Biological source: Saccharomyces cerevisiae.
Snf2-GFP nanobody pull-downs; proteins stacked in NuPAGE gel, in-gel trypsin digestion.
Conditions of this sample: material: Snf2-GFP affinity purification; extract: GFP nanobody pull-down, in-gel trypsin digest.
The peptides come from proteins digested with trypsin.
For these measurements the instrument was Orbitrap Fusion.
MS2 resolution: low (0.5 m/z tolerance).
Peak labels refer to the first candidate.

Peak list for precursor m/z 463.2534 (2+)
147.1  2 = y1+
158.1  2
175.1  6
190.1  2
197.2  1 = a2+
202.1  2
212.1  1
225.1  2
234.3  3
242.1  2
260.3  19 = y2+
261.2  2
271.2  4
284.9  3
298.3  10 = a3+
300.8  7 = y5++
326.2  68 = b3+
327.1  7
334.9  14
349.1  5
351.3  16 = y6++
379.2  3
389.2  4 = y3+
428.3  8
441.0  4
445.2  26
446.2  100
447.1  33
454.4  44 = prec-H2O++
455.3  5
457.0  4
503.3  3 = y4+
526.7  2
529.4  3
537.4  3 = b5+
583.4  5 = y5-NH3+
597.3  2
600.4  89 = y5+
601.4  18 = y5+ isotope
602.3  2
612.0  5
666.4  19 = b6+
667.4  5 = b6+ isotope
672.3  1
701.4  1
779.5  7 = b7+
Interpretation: [Gln->pyro-Glu]-QLTPNEIK (prob. 99%)
Modifications: cyclisation to pyroglutamate on the N-terminus
Formula: C41H68N10O14
Calculated monoisotopic mass: 924.4916 Da
Precursor mass error: +0.6 ppm
Bond coverage: 6 of 7
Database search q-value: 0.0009
From protein: SWI/SNF global transcription activator complex subunit SWP82 (SWP82, P43554)
Residues: 460-467
Observed mass: 924.492 Da